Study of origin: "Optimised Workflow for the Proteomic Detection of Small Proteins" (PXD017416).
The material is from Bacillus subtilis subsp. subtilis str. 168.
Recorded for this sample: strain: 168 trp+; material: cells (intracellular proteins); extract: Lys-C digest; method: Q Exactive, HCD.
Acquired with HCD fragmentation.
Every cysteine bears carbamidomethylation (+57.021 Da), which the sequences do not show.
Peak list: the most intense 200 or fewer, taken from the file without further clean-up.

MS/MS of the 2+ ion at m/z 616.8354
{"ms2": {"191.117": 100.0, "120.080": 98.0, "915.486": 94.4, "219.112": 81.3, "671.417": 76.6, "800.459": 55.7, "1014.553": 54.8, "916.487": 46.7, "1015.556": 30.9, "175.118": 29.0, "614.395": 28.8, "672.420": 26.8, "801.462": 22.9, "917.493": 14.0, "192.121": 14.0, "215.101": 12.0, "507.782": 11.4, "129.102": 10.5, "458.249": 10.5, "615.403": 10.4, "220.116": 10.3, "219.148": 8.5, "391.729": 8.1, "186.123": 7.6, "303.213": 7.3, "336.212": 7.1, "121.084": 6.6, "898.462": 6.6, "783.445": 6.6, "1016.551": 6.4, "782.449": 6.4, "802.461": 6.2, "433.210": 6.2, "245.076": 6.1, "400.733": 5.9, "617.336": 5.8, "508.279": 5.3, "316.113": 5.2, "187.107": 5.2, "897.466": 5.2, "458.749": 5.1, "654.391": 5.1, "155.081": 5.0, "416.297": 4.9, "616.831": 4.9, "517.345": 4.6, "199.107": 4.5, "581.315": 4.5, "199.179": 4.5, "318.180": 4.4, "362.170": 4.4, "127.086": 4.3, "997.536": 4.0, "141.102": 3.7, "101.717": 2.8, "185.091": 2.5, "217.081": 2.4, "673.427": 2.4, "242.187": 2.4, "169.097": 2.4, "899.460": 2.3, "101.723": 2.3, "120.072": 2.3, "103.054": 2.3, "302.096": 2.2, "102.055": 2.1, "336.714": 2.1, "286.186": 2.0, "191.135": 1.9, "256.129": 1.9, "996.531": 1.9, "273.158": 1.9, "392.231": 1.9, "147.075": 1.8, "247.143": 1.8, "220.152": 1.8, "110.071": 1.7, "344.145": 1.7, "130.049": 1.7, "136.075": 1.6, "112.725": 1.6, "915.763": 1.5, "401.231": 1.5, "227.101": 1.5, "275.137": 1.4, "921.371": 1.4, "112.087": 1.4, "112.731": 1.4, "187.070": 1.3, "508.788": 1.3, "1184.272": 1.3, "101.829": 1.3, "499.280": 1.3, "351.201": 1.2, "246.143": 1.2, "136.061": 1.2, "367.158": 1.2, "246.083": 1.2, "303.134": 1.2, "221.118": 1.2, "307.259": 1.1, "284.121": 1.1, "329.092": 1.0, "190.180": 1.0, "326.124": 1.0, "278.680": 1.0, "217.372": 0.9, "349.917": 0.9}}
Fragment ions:
- 102.055: E immonium
- 112.087: R-NH3 immonium
- 120.080: F immonium
- 121.084: F immonium M+1
- 127.086: int GP-CO
- 155.081: int GP
- 175.118: y1
- 187.070: int EG
- 187.107: int VD-CO
- 191.117: a2
- 192.121: a2 M+1
- 199.107: int PT
- 215.101: int VD
- 217.081: int DE-CO
- 219.112: b2
- 219.148: int FV-CO
- 220.116: b2 M+1
- 220.152: int FV-CO M+1
- 221.118: b2 M+2
- 242.187: int LK
- 245.076: int DE
- 247.143: int FV
- 256.129: int GPT
- 284.121: int EGP
- 286.186: y2-NH3
- 302.096: int DEG
- 303.213: y2
- 318.180: b3
- 336.212: y6 2+
- 336.714: y6 2+ M+1
- 344.145: int VDE
- 362.170: int FVD
- 391.729: y7-H2O 2+
- 392.231: y7-H2O 2+ M+1
- 400.733: y7 2+
- 401.231: y7 2+ M+1
- 416.297: y3
- 433.210: b4
- 458.249: y8 2+
- 458.749: y8 2+ M+1
- 507.782: y9 2+
- 508.279: y9 2+ M+1
- 517.345: y4
- 581.315: y10 2+
- 614.395: y5
- 615.403: y5 M+1
- 616.831: precursor 2+
- 617.336: precursor 2+ M+1
- 654.391: y6-NH3
- 671.417: y6
- 672.420: y6 M+1
- 673.427: y6 M+2
- 782.449: y7-H2O
- 800.459: y7
- 801.462: y7 M+1
- 802.461: y7 M+2
- 898.462: y8-NH3
- 899.460: y8-NH3 M+1
- 915.486: y8
- 916.487: y8 M+1
- 917.493: y8 M+2
- 997.536: y9-NH3
- 1014.553: y9
- 1015.556: y9 M+1
- 1016.551: y9 M+2
Peptide matches: {"AFVDEGPTLKR": "very strong"}
Molecular formula: C55H89N15O17; Mass error: +0.1 ppm; Explained intensity: 91%; Backbone bonds with an ion: 10 of 10; Residues whose order the peaks leave open: none